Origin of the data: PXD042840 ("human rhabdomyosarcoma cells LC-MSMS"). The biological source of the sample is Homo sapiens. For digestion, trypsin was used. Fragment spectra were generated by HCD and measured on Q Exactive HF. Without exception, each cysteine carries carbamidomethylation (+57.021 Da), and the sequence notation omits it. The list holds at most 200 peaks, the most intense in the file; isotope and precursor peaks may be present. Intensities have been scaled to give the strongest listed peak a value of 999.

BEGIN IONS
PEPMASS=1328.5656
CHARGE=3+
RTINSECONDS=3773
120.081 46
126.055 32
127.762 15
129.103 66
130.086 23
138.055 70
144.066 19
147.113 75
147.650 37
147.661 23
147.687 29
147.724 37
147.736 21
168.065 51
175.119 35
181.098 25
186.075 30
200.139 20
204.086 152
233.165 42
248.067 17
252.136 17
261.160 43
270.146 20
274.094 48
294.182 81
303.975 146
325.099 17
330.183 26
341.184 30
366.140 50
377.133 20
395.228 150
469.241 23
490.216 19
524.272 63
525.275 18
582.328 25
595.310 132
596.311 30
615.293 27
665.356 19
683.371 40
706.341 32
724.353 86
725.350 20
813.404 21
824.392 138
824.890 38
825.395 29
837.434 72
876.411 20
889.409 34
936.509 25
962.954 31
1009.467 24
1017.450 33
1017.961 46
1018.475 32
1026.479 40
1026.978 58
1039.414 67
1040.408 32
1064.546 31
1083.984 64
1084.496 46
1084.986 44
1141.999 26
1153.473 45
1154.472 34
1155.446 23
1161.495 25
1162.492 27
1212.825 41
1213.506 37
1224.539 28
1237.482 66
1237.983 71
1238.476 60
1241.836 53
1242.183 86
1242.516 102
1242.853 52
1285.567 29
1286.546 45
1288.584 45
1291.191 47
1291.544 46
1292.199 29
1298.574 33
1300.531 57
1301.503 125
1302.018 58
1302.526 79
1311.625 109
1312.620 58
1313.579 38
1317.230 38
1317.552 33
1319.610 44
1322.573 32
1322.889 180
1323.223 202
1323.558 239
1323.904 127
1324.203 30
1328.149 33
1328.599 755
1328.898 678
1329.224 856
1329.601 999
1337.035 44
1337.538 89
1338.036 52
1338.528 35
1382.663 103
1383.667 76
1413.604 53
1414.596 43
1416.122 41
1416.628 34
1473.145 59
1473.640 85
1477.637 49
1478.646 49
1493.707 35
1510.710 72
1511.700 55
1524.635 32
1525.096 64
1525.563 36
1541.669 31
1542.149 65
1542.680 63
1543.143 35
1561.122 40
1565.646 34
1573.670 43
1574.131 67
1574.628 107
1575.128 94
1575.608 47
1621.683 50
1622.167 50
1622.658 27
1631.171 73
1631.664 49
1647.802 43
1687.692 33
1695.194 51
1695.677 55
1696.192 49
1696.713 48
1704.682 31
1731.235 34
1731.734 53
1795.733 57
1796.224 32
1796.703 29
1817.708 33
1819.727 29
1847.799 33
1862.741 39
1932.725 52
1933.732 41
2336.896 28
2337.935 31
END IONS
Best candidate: IFSCSFCHNFLCEDDQFEHQASCQVLEAETFK
Est. probability: 99%
Could also be: n/a
Matched intensity: 37%
Backbone bonds with an ion: 21 of 31
Protein match: Zinc finger protein 330 (ZNF330, Q9Y3S2)
Measured neutral mass: 3982.675 Da
Order not fixed by the main ion series: I1-F2, S3-F6, C12-D14, Q16-E18, S22-Q24
Ions assigned:
147.113	y1+
294.182	y2+
395.228	y3+
524.272	y4+
595.310	y5+
724.353	y6+
837.434	y7+
936.509	y8+
1311.625	y11+
1382.663	y12+
1510.710	y13+
1647.802	y14+
824.392	y14++
1026.479	y17++
1083.984	y18++
1416.122	y23++
1473.145	y24++
1541.669	y25++
1621.683	y26++
261.160	b2+
1039.414	b8+
1153.473	b9+
1300.531	b10+
1413.604	b11+
1817.708	b14+
1932.725	b15+
2336.896	b18+
1237.482	b19++
1301.503	b20++
1337.035	b21++
1574.131	b25++
1695.194	b27++
129.103	y1-H2O+
130.086	y1-NH3+
706.341	y6-H2O+
1493.707	y13-NH3+
1017.961	y17-NH3++
330.183	b3-H2O+
490.216	b4-H2O+
233.165	a2+
1322.573	prec-H2O+++
1322.889	prec-NH3+++
120.081	F immonium
525.275	y4+ 13C
596.311	y5+ 13C
725.350	y6+ 13C
824.890	y14++ 13C
825.395	y14++ 13C2
1026.978	y17++ 13C
1040.408	b8+ 13C
1154.472	b9+ 13C
1237.983	b19++ 13C
1238.476	b19++ 13C2
1312.620	y11+ 13C
1323.223	prec-NH3+++ 13C
1323.558	prec-NH3+++ 13C2
1337.538	b21++ 13C
1338.036	b21++ 13C2
1338.528	b21++ 13C3
1383.667	y12+ 13C
1414.596	b11+ 13C
1416.628	y23++ 13C
1473.640	y24++ 13C
1574.628	b25++ 13C
1575.128	b25++ 13C2
1933.732	b15+ 13C